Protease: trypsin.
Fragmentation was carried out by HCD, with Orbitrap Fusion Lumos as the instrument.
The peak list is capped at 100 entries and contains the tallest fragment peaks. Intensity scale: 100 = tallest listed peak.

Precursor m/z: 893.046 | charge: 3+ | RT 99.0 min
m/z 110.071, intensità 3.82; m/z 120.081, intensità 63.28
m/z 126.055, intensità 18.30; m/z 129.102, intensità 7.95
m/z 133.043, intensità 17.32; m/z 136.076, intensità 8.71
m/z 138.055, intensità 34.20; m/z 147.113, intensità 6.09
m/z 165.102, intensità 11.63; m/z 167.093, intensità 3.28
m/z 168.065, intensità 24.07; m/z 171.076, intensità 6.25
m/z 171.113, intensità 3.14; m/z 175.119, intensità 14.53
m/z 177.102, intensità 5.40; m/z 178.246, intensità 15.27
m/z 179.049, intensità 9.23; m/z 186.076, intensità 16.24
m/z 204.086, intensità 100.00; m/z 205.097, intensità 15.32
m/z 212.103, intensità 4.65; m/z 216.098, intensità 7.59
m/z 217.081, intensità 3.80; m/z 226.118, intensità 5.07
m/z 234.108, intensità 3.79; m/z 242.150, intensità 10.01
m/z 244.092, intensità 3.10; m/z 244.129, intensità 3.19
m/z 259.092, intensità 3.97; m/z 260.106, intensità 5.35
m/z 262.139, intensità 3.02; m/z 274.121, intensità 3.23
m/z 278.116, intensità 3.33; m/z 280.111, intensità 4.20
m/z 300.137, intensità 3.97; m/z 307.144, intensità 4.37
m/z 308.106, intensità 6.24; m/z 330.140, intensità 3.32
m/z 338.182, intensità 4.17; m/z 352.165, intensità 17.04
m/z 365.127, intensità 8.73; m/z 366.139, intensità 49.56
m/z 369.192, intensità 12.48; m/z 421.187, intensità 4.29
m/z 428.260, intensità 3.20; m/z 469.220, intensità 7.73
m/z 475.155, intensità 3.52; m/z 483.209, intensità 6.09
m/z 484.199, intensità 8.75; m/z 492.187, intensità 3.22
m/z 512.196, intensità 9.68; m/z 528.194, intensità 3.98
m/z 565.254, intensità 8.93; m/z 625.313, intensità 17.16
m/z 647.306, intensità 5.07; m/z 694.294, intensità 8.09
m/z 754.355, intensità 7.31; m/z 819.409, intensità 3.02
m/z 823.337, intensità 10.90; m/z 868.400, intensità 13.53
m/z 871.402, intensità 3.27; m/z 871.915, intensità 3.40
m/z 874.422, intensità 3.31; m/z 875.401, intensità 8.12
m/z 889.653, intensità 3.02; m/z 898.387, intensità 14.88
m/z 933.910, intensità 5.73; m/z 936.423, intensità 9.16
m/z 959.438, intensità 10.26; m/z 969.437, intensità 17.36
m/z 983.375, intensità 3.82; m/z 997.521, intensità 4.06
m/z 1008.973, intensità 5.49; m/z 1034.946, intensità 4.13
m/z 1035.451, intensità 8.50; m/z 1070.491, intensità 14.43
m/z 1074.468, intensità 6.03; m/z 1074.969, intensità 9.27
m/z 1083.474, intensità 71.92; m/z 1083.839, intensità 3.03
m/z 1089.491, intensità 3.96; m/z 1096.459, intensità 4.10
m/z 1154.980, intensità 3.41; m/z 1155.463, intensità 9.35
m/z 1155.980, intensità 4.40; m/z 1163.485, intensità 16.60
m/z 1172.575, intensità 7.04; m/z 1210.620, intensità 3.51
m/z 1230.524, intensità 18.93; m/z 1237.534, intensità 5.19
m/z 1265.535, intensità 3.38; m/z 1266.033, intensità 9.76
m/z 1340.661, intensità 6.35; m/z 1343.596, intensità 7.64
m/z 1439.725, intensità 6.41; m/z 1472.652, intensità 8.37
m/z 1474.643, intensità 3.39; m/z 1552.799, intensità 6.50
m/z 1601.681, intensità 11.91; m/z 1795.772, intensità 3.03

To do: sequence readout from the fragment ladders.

The precursor, m/z 893.046 with charge state 3+, has neutral mass 2676.116 Da.

y series, read from the C-terminus, beginning at water plus a proton (19.018):
y1 175.119: +156.101 = R
y2 338.182: +163.063 = Y
y3 469.220: +131.038 = M
y? 625.313: +156.093 = a gap that may be R, or G + V (this step gives no order)
y? 754.355: +129.042 = E
y? 868.400: +114.045 = N
y? 969.437: +101.037 = T
y? 1070.491: +101.054 = T
y? 1230.524: +160.033 = C(+57.02)
y? 1343.596: +113.072 = L/I
y? 1472.652: +129.056 = E
y? 1601.681: +129.029 = E
y? 1795.772: +194.091 = H(+57.02)
Gap from the last y ion to MH+: 881.35 = an unresolved gap

The b series goes from the N-terminus, and its starting value is a proton (1.007):
b2 205.097: +204.090 = a gap that may be F + G (this step gives no order)
b3 352.165: +147.068 = F
b4 512.196: +160.031 = C(+57.02)

The complement of y 1795.772 lies 370.16 from b 512.196: an unresolved gap

Putting the steps together: [204.090 Da]FC(+57.02)[370.16 Da]H(+57.02)EELC(+57.02)TTNE[156.093 Da]MYR. This is not a full sequence. L stands for leucine or isoleucine, which have the same mass.

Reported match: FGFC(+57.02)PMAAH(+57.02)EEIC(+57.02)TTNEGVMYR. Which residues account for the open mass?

The gap of 204.090 is FG, calculated 204.090.
The gap of 370.16 is PMAA, calculated 370.167.
The gap of 156.093 is GV, calculated 156.090.
The peptide's calculated mass is 2676.123 Da.

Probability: 0.90
Ion assignments:
175.119: y1
338.182: y2
469.220: y3
625.313: y5
754.355: y6
868.400: y7
969.437: y8
1070.491: y9
1230.524: y10
1343.596: y11
1472.652: y12
1601.681: y13
1795.772: y14
898.387: y14++
933.910: y15++
1034.946: y17++
1083.474: y18++
1163.485: y19++
1265.535: y21++
205.097: b2
352.165: b3
512.196: b4
1074.468: y18-H2O++
1074.969: y18-NH3++
1154.980: y19-NH3++
177.102: a2
484.199: a4
274.121: MAA internal
300.137: PMA internal
365.127: GFC(+57.02) internal
565.254: PMAAH(+57.02) internal
694.294: PMAAH(+57.02)E internal
110.071: immonium H
120.081: immonium F
133.043: immonium C(cam)
136.076: immonium Y
1035.451: y17++ M+1
1266.033: y21++ M+1